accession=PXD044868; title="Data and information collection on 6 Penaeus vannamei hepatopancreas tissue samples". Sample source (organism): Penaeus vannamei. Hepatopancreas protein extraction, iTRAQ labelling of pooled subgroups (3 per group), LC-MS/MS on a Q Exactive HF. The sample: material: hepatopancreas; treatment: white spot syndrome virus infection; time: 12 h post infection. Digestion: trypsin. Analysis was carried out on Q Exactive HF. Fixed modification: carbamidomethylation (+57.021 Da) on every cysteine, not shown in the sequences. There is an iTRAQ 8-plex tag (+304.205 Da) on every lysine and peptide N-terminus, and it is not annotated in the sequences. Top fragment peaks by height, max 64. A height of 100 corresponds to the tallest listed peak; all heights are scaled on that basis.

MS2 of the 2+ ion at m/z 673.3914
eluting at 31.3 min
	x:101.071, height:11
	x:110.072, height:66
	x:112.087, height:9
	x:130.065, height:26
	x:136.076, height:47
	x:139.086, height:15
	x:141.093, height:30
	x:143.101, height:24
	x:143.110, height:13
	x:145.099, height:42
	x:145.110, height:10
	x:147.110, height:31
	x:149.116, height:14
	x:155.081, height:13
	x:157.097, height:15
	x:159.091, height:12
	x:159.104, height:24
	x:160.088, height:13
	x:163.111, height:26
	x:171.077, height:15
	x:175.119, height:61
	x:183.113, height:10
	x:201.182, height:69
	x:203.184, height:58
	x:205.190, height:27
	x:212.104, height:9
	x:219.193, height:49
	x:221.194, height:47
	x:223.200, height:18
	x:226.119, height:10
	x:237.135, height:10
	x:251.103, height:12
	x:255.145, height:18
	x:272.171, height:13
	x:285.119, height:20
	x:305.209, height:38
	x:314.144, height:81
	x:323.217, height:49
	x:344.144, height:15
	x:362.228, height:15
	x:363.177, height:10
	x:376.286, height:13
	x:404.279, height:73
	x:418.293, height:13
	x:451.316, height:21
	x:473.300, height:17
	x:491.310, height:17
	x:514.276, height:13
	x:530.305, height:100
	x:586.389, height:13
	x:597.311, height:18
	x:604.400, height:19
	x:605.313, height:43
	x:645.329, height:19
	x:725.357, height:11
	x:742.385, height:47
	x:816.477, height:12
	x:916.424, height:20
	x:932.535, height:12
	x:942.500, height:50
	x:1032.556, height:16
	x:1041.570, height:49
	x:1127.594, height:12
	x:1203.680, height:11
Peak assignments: y5 530.305, b1 404.279, y1 175.119, y9 942.500, y7 742.385, y6 645.329, b3 604.400, b2-H2O 473.300, b2 491.310, b3-H2O 586.389, a1 376.286, b5 816.477, imm Q 101.071, y7-NH3 725.357, imm R-NH3 112.087
Peptide: VSLPN[+0.9840]GAQVR [high, 99%]
PTMs: deamidation on N5 | Elemental formula: C51[13C]7H100N17[15N]O18 | Theoretical neutral mass: 1344.7668 Da | Mass error: +1.1 ppm | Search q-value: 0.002 | Protein match: Lamin-B receptor of TUDOR domain-containing protein (C7M84_001898, A0A3R7QHT8)